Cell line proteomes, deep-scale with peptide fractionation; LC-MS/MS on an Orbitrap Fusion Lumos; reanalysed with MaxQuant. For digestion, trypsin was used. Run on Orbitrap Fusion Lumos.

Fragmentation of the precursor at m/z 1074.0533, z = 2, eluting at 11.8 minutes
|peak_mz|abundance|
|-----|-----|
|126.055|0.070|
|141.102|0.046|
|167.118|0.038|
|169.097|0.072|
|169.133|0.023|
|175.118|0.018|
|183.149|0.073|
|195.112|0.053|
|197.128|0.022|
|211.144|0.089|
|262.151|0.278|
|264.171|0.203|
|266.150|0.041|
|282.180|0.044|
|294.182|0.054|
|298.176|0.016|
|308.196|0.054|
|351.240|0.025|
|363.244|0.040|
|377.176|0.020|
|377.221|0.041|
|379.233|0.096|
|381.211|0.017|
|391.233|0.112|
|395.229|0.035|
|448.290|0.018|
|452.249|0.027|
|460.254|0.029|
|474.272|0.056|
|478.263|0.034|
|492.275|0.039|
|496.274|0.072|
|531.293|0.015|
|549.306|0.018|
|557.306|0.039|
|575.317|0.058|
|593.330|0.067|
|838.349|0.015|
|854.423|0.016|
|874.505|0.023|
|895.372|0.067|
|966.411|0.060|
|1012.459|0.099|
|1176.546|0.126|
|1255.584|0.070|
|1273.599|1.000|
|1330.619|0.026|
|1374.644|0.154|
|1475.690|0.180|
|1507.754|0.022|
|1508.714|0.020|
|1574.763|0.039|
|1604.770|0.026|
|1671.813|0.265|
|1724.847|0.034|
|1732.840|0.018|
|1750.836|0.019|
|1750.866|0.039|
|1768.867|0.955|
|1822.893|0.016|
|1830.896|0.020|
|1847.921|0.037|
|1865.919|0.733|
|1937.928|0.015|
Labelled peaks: [(175.118, "y1 +R"), (262.151, "y2 +S"), (377.176, "y3 +D"), (838.349, "y8"), (895.372, "y9 +G"), (966.411, "y10 +A"), (1176.546, "y12 +PL"), (1273.599, "y13 +P"), (1374.644, "y14 +T"), (1475.690, "y15 +T"), (1574.763, "y16 +V"), (1671.813, "y17 +P"), (1768.867, "y18 +P"), (1865.919, "y19 +P"), (211.144, "b2 +LP"), (282.180, "b3 +A"), (379.233, "b4 +P"), (874.505, "b9"), (1255.584, "y13-H2O"), (1750.866, "y18-H2O"), (1847.921, "y19-H2O"), (264.171, "b3-H2O"), (183.149, "a2"), (351.240, "a4"), (141.102, "internal PA-CO"), (167.118, "internal PP-CO"), (169.097, "internal PA"), (169.133, "internal PV-CO"), (195.112, "internal PP"), (197.128, "internal PV"), (266.150, "internal PAP"), (294.182, "internal PPV"), (298.176, "internal PVT"), (308.196, "internal PPL"), (391.233, "internal PPPV"), (395.229, "internal PPVT"), (460.254, "internal PAPPP"), (496.274, "internal PPVTT"), (593.330, "internal PPPVTT")]
Sequences that fit:
1. LPAPPPVTTPPLAGGSSTEDSR (confidence 0.99)
Modified residues: none | Elemental formula: C93H151N25O33 | Mass error: +0.7 ppm | Matched intensity: 87% | Bond coverage: 15 of 21 | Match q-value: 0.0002 | Measured neutral mass: 2146.092 Da